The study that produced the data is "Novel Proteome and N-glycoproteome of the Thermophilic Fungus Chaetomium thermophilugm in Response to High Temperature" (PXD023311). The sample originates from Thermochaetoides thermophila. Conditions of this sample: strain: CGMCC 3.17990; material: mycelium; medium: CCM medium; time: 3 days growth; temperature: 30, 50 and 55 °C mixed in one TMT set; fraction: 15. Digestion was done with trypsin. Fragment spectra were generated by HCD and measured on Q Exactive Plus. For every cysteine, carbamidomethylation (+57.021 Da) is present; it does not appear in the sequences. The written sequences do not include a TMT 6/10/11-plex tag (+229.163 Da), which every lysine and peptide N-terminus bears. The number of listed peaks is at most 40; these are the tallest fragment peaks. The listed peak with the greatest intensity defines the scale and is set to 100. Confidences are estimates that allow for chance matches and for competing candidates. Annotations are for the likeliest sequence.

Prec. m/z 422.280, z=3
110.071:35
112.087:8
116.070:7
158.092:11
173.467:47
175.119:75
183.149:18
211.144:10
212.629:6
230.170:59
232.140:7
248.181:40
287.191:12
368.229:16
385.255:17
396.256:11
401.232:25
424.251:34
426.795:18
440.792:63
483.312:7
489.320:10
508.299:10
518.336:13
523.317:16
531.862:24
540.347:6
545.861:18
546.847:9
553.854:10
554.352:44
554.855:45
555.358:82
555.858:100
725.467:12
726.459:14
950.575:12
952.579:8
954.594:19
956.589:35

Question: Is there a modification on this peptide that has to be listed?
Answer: No, there is none to report.

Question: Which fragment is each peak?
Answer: 175.119 = y1; 385.255 = y3; 287.191 = b1; 424.251 = b2; 212.629 = b2(2+); 523.317 = b3; 440.792 = b4(2+); 489.320 = b5(2+); 545.861 = b6(2+); 158.092 = y1-NH3; 368.229 = y3-NH3; 396.256 = a2; 110.071 = immonium H; 112.087 = immonium R-NH3; 230.170 = intact tag

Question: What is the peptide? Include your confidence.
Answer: GHVKPIR
Posterior probability: 0.99

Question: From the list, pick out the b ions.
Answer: b1, b2, b3, b4, b5 and b6.

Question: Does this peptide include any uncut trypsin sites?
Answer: No site was missed.